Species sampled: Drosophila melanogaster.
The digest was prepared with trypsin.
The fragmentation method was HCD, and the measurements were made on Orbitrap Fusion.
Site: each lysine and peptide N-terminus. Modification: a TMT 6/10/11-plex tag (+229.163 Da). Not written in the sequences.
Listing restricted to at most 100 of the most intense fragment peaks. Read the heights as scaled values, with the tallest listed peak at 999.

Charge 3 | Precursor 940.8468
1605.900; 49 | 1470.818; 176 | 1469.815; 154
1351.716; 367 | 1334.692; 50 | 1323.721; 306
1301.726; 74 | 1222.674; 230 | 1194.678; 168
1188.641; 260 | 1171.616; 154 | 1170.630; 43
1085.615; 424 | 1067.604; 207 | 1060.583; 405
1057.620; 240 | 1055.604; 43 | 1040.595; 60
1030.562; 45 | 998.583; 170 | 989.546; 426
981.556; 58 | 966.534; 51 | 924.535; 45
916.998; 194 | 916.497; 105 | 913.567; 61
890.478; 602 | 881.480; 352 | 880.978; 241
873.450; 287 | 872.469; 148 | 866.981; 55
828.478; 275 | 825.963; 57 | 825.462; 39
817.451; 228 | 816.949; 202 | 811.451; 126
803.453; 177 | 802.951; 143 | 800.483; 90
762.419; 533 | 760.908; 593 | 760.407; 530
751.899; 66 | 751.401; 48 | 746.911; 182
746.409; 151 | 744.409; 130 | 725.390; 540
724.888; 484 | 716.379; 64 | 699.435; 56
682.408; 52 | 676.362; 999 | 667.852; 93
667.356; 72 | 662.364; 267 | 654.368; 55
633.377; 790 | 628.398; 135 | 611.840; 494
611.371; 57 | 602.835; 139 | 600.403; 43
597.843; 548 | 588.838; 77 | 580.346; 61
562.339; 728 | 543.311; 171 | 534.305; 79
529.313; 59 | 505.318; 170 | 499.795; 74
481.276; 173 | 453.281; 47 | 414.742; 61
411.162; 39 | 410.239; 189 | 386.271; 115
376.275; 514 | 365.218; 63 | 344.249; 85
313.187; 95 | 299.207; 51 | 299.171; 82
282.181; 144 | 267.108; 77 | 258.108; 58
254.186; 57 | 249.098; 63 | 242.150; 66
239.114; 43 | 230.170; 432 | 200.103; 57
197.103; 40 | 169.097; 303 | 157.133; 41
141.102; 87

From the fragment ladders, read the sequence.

The precursor sits at m/z 940.8468 with charge 3+, so the neutral mass is 2819.519 Da.

Here is the y series, read from the C-terminus and starting from water plus a proton (19.018):
y1 376.275: +357.257 = K(+229.16)
y2 505.318: +129.043 = E
y3 562.339: +57.021 = G
y4 633.377: +71.038 = A
y5 762.419: +129.042 = E
y6 890.478: +128.059 = Q
y7 989.546: +99.068 = V
y8 1060.583: +71.037 = A
y9 1188.641: +128.058 = Q
y10 1301.726: +113.085 = L/I
y12 1469.815: +168.089 = possibly A + P
Intact peptide (MH+) less the final y ion: 1350.71 = a stretch that the mass alone does not identify

Take a proton (1.007) as the start and read the b series from the N-terminus:
b1 386.271: +385.264 = R with the terminal +229.16
b3 628.398: +242.127 = possibly E + L/I
b4 699.435: +71.037 = A
b5 828.478: +129.043 = E
b7 998.583: +170.105 = possibly A + V, or G + L/I
b8 1085.615: +87.032 = S
b9 1222.674: +137.059 = H
b10 1351.716: +129.042 = E

The steps fix R<242.127>AE<170.105>SHE<168.089>LQAVQEAGEK, where a mass stands for residues that they leave open. Any L could be I.

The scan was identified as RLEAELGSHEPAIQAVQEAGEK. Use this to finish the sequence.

242.127 = LE (calculated 242.127)
170.105 = LG (calculated 170.106)
168.089 = PA (calculated 168.090)
Whole peptide: calculated 2819.518 Da, measured 2819.519.

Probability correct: 0.99
Peak labels: 141.102 internal PA-CO; 169.097 internal PA; 200.103 internal QA; 230.170 whole tag; 239.114 internal HE-CO; 242.150 internal IQ; 249.098 internal HE-H2O; 258.108 internal QE; 267.108 internal HE; 282.181 internal PAI; 299.171 internal QAV; 313.187 internal AIQ; 376.275 y1; 386.271 b1; 410.239 internal PAIQ; 411.162 internal GSHE; 414.742 b5²⁺; 481.276 internal PAIQA; 499.795 b7²⁺; 505.318 y2; 534.305 b8-H2O²⁺; 543.311 b8²⁺; 562.339 y3; 580.346 internal PAIQAV; 600.403 a3; 602.835 b9-H2O²⁺; 611.371 b3-NH3; 611.840 b9²⁺; 628.398 b3; 633.377 y4; 667.356 b10-H2O²⁺; 667.852 b10-NH3²⁺; 676.362 b10²⁺; 682.408 b4-NH3; 699.435 b4; 716.379 b11-NH3²⁺; 724.888 b11²⁺; 725.390 b11²⁺ M+1; 744.409 y5-H2O; 751.401 b12-H2O²⁺; 751.899 b12-NH3²⁺; 760.407 b12²⁺; 760.908 b12²⁺ M+1; 762.419 y5; 800.483 a5; 811.451 b5-NH3; 816.949 b13²⁺; 817.451 b13²⁺ M+1; 828.478 b5; 872.469 y6-H2O; 873.450 y6-NH3; 880.978 b14²⁺; 881.480 b14²⁺ M+1; 890.478 y6; 916.497 b15²⁺; 916.998 b15²⁺ M+1; 924.535 b6-NH3; 981.556 b7-NH3; 989.546 y7; 998.583 b7; 1057.620 a8; 1060.583 y8; 1067.604 b8-H2O; 1085.615 b8; 1170.630 y9-H2O; 1171.616 y9-NH3; 1188.641 y9; 1194.678 a9; 1222.674 b9; 1301.726 y10; 1323.721 a10; 1334.692 b10-NH3; 1351.716 b10; 1469.815 y12; 1470.818 y12 M+1